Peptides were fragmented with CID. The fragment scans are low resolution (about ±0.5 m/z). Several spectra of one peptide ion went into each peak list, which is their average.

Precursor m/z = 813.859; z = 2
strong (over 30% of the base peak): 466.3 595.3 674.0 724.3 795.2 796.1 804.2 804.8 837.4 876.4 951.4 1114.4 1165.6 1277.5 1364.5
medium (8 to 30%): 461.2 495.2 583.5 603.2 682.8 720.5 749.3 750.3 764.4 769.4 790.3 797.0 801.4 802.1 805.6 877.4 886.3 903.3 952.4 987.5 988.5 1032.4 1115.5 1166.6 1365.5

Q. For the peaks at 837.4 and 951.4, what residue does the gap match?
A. Gap: 114.0 | Match: asparagine (N) | Residue mass: 114.0

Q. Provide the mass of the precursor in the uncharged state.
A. Taking the proton mass 1.00728 off the m/z and then multiplying by 2 gives 1625.703 Da.

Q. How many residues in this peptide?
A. A total of 13 residues.

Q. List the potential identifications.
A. VYSYYNLEESCTR
How sure: 99%
Close rivals: none

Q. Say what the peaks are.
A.
- 466.3: y4
- 495.2: b4-H2O
- 595.3: y5
- 682.8: y11^2
- 724.3: y6
- 764.4: y12^2
- 790.3: b6
- 804.8: parent-H2O^2
- 837.4: y7
- 886.3: b7-NH3
- 903.3: b7
- 951.4: y8
- 952.4: y8 M+1
- 1032.4: b8
- 1114.4: y9
- 1115.5: y9 M+1
- 1277.5: y10
- 1364.5: y11
- 1365.5: y11 M+1

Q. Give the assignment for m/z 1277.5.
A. m/z 1277.5 corresponds to y10, i.e. the last 10 residues (YYNLEESCTR), charge 1+.

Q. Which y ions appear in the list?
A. y4, y5, y6, y7, y8, y9, y10, y11 and y12.